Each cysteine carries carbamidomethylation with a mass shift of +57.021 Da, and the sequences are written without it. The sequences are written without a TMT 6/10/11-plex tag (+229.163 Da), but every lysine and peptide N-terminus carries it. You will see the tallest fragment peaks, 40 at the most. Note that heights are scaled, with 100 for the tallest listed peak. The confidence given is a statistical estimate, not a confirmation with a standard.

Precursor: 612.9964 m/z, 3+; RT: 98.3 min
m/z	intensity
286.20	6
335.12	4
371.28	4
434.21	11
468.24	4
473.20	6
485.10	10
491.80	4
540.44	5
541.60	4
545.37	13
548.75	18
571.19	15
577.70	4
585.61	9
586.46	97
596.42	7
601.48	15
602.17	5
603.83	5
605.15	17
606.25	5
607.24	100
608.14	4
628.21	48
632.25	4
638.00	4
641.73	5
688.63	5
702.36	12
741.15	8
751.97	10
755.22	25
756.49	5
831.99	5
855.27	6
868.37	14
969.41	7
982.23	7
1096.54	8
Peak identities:
335.12 → y2
371.28 → y6²⁺
434.21 → y3
485.10 → y8²⁺
491.80 → b6²⁺
545.37 → b2
548.75 → b7²⁺
571.19 → y4
596.42 → b8-H2O²⁺
605.15 → b8²⁺
607.24 → p-H2O³⁺
628.21 → y5
702.36 → b10²⁺ or y12-H2O²⁺
741.15 → y6
751.97 → b11²⁺
755.22 → b4
831.99 → b12²⁺
855.27 → y7
868.37 → b5
969.41 → y8
1096.54 → b7
Rank 1: WEPLLNNLGHVCR
Certainty: confident
PTMs: only the fixed ones | Molecular formula: C79[13C]4H130N23[15N]O21S | Error: +0.3 ppm | Matched intensity: 63% | Protein's organism: Mus musculus | Precursor neutral mass: 1835.967 Da | Residues whose order the peaks leave open: W1-E2, P3-L4

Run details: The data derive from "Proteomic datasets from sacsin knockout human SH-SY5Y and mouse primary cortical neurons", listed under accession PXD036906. The sample material stems from Mus musculus. Digest: trypsin. The experiment used CID for fragmentation. Fragment tolerance: 0.5 m/z.